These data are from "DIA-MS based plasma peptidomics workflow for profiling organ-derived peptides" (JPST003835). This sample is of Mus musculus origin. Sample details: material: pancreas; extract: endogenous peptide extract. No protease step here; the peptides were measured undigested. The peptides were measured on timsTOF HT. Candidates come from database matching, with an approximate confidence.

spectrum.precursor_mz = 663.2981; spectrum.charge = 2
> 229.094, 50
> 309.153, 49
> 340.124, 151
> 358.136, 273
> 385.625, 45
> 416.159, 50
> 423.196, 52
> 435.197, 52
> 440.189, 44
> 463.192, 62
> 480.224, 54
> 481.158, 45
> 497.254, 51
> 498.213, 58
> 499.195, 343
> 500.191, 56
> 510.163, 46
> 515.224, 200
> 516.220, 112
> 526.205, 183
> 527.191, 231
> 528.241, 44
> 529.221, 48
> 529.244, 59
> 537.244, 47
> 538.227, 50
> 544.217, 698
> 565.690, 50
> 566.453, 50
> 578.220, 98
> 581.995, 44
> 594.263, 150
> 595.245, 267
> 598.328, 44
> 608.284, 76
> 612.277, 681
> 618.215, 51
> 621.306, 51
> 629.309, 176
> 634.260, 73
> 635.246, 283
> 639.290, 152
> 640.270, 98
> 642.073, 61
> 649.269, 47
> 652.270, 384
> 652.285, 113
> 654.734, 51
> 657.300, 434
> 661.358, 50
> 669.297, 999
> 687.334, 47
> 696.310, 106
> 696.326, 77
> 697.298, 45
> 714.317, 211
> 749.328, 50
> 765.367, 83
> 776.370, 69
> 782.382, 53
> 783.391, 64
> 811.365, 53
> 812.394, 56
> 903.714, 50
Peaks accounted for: 229.094 [int(NN)], 340.124 [b3-H2O], 358.136 [b3], 416.159 [int(NDW)], 423.196 [int(PPNN)], 440.189 [int(PNNN)], 515.224 [y5], 516.220 [a4], 526.205 [b4-H2O], 527.191 [b4-NH3], 529.244 [int(NDWI)], 537.244 [int(PPNNN)], 544.217 [b4], 595.245 [y6-NH3], 612.277 [y6], 629.309 [a5], 639.290 [b5-H2O], 640.270 [b5-NH3], 652.270 [y7-NH3], 657.300 [b5], 669.297 [y7], 696.310 [b6-H2O], 697.298 [b6-NH3], 714.317 [b6], 765.367 [y8-NH3], 782.382 [y8], 811.365 [b7]
Best candidate: QNDWIGPPNNNG
Conf.: good, 90%
Competing matches: none close
Theoretical neutral mass: 1324.5796 Da
Error: +1.5 ppm
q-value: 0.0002
Neutral mass: 1324.582 Da
Stretches of unproven order: Q1-D3, P8-G12